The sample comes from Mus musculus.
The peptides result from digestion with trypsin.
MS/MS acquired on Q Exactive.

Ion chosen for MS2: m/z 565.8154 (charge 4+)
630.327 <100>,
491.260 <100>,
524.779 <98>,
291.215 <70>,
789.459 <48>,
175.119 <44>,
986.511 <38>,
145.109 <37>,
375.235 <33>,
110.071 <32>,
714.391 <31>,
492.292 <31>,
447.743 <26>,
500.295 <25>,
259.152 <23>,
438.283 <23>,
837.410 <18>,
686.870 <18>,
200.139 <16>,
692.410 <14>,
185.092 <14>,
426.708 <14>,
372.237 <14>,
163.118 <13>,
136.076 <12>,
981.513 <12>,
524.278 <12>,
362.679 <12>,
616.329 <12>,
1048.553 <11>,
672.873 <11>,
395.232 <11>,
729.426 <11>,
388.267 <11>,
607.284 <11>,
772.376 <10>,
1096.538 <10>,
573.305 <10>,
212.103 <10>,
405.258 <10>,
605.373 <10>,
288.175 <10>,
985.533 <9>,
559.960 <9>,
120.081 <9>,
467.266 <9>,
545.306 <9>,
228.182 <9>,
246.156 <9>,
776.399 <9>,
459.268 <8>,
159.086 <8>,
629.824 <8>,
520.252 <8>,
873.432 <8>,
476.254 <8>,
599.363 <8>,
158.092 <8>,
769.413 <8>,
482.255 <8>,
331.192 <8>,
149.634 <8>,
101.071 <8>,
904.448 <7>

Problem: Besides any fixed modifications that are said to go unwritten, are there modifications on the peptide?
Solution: Yes, it is modified: an iTRAQ 4-plex tag on the N-terminus, an iTRAQ 4-plex tag on K6 and an iTRAQ 4-plex tag on K18.

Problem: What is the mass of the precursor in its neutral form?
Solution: 2259.232 Da; that is (m/z − 1.00728) times 4.

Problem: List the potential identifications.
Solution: (itraq4)-AASGTK(itraq4)EDPNLVPSISNK(itraq4)
Chance of being right: 99%
Other contenders: none

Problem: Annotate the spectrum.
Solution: 145.109 is cleaved tag; 291.215 is y1; 395.232 is y6²⁺; 405.258 is y2; 467.266 is b7²⁺; 492.292 is y3; 524.779 is b8²⁺; 573.305 is b9²⁺; 605.373 is y4; 630.327 is b10²⁺; 686.870 is b11²⁺; 692.410 is y5; 789.459 is y6; 985.533 is b17²⁺; 1048.553 is b8

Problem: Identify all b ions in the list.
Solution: b7, b8, b9, b10, b11 and b17.

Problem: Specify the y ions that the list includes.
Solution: y1, y2, y3, y4, y5 and y6.